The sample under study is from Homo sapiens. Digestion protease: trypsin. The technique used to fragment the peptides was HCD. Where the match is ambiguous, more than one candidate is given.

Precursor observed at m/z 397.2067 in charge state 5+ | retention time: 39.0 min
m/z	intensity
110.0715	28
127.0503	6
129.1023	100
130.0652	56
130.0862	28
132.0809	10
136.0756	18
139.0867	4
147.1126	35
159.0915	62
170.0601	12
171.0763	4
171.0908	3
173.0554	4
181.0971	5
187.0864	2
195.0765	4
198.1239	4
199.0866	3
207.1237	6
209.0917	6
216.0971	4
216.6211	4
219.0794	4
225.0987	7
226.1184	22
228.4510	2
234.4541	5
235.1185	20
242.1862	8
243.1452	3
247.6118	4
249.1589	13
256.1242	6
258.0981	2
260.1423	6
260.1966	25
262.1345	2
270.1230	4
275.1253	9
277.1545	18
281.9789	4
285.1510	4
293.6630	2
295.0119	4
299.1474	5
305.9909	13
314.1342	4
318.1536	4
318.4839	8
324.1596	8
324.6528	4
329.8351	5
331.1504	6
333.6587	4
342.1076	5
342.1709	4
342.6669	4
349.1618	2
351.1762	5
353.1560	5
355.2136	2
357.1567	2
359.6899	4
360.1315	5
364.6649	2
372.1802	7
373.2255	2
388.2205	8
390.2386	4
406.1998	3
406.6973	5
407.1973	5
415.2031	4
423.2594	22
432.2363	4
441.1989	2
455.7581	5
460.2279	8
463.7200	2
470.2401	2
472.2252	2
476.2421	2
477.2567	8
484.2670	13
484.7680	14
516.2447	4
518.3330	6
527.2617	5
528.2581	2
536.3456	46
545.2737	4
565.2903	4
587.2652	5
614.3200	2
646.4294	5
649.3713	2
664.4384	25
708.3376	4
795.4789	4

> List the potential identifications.
KNPHHSQWGDMKLYLK
P(correct): 0.99
Not ruled out: none in contention

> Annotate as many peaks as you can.
129.1023 is y1-H2O, 159.0915 is imm(W), 536.3456 is y4, 147.1126 is y1, 110.0715 is imm(H), 130.0862 is y1-NH3, 260.1966 is y2, 664.4384 is y5, 226.1184 is b2-NH3, 423.2594 is y3, 235.1185 is int PH, 136.0756 is imm(Y), 277.1545 is int LY, 484.7680 is y8++ isotope, 484.2670 is y8++, 249.1589 is int LY-CO, 275.1253 is int HH, 477.2567 is b4, 460.2279 is b4-NH3, 242.1862 is y2-H2O, 372.1802 is int PHH, 225.0987 is int HS, 207.1237 is int PH-CO, 260.1423 is int MK, 518.3330 is y4-H2O, 234.4541 is b6+++, 587.2652 is int PHHSQ, 351.1762 is b6++, 407.1973 is b7-NH3++ isotope, 299.1474 is b5-NH3++, 455.7581 is y7++, 406.6973 is b7-NH3++, 353.1560 is int HSQ, 216.0971 is int SQ, 342.6669 is b6-NH3++, 795.4789 is y6, 390.2386 is int LYL, 415.2031 is b7++, 342.1709 is b6-H2O++, 173.0554 is int GD, 243.1452 is b2, 406.1998 is b7-H2O++, 349.1618 is int NPH, 614.3200 is b5, 373.2255 is int MKL

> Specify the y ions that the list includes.
y1, y2, y3, y4, y5, y6, y7 and y8.